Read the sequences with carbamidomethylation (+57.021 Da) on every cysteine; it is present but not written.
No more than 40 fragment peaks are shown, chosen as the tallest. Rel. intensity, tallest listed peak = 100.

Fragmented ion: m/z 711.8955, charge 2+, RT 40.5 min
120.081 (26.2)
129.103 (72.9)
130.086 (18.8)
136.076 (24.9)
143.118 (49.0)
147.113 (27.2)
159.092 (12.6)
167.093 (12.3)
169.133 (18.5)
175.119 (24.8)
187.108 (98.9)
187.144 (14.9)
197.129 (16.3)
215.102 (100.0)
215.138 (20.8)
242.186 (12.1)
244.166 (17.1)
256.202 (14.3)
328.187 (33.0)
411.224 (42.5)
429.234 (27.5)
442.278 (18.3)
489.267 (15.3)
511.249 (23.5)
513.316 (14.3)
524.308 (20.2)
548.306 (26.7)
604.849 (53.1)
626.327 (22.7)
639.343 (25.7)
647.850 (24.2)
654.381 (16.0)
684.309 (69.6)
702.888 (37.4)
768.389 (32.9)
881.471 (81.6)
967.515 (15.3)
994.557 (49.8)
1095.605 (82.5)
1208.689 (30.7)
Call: not identified
Measured neutral mass: 1421.776 Da

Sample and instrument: For digestion, trypsin was used. Which instrument and fragmentation? Q Exactive HF and HCD.